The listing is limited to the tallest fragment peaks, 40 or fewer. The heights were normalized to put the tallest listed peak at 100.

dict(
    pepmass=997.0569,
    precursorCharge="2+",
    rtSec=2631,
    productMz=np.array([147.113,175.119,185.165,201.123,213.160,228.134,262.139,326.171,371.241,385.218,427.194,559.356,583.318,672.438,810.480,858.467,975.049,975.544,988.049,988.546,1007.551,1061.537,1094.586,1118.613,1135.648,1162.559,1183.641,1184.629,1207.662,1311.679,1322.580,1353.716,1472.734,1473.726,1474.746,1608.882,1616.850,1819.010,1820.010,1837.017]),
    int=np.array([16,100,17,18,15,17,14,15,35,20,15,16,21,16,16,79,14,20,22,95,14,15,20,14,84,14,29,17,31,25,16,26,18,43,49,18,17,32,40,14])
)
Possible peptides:
- RVEALIGAPIDIISTGPDR (0.90)
Calculated monoisotopic mass: 1992.1004 Da | Matched intensity: 59% | Observed mass: 1992.099 Da
Peaks accounted for: y1 = 175.12 | internal IS = 201.12 | internal PID = 326.17 | b3 = 385.22 | y4-NH3 = 427.19 | y11-H2O²⁺ = 583.32 | b8 = 810.48 | y8 = 858.47 | prec-H2O²⁺ = 988.05 | prec-NH3²⁺ = 988.55 | b11-NH3 = 1118.61 | b11 = 1135.65 | y11 = 1183.64 | y13 = 1311.68 | y16 = 1608.88 | b18 = 1819.01 | y18-NH3 = 1820.01 | y18 = 1837.02

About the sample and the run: Digestion protease: trypsin. The instrument in this experiment was Q Exactive.